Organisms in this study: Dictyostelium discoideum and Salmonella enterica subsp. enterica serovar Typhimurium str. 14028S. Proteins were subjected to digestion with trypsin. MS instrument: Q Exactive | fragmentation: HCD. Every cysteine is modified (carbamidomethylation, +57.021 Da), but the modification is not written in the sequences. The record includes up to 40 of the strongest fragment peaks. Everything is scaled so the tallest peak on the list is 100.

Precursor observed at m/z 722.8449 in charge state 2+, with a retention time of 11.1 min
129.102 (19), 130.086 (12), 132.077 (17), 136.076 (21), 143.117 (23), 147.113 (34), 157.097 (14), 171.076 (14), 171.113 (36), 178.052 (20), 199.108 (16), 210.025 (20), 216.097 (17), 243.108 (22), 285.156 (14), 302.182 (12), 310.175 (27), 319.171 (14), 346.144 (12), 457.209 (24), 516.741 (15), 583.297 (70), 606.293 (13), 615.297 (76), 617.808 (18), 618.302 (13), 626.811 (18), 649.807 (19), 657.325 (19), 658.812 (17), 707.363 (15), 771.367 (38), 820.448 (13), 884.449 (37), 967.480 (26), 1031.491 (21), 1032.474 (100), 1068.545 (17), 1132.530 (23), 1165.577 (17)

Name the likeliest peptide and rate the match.
GASPTM[+15.9949]LNSLM[+15.9949]YK, probability 99%

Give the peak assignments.
129.10 = y1-H2O; 130.09 = y1-NH3; 136.08 = imm Y; 147.11 = y1; 171.11 = PT-CO internal; 199.11 = PT internal; 216.10 = b3; 310.18 = y2; 346.14 = PTM[+15.9949] internal; 457.21 = y3; 583.30 = y10-CH4SO++; 606.29 = y10-H2O++; 615.30 = y10++; 626.81 = y11-CH4SO++; 649.81 = y11-H2O++; 657.33 = y5; 658.81 = y11++; 771.37 = y6; 820.45 = y7-CH4SO; 884.45 = y7; 1031.49 = y8; 1132.53 = y9